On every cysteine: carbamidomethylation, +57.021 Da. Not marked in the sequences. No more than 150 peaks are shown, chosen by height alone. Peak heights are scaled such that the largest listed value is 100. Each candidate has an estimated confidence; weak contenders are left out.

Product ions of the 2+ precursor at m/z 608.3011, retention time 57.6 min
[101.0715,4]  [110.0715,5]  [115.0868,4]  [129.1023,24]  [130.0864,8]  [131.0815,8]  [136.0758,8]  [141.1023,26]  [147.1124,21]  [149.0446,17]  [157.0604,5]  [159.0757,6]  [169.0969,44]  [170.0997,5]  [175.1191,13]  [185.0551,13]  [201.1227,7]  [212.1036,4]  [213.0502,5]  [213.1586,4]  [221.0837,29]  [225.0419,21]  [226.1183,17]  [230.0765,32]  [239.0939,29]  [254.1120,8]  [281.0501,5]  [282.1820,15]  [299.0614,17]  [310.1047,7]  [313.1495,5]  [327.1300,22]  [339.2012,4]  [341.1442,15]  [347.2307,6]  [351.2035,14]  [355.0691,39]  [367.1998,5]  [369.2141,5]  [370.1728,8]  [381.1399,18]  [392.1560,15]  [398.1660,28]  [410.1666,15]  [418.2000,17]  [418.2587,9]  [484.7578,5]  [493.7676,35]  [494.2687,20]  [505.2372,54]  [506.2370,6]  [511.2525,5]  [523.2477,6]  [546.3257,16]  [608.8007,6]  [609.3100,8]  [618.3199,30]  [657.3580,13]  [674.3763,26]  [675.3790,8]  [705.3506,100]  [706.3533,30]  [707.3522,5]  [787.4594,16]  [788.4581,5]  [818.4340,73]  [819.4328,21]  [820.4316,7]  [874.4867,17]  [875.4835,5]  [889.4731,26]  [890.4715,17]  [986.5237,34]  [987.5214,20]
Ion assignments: 141.1023 [internal PA-28] | 169.0969 [internal PA] | 170.0997 [internal PA M+1] | 175.1191 [y1] | 201.1227 [internal LS] | 212.1036 [internal NP] | 213.0502 [b2-17] | 230.0765 [b2] | 282.1820 [internal PAL] | 310.1047 [b3-17] | 327.1300 [b3] | 369.2141 [internal PALS] | 370.1728 [a4] | 381.1399 [b4-17] | 398.1660 [b4] | 418.2000 [y4] | 484.7578 [y10-18^2] | 493.7676 [y10^2] | 494.2687 [y10^2 M+1] | 505.2372 [y5] | 506.2370 [y5 M+1] | 511.2525 [b5] | 618.3199 [y6] | 705.3506 [y7] | 706.3533 [y7 M+1] | 707.3522 [y7 M+2] | 818.4340 [y8] | 819.4328 [y8 M+1] | 820.4316 [y8 M+2] | 889.4731 [y9] | 890.4715 [y9 M+1] | 986.5237 [y10] | 987.5214 [y10 M+1]
Hits:
- DNPALSLSGGER	0.99
Modified residues: none
Formula: C49H82N16O20
Bond coverage: 8 of 11
Order not shown by the fragments: D1-N2, G9-E11

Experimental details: Enzyme used for proteolysis: trypsin. Fragmentation was carried out by HCD, with Q Exactive HF as the instrument.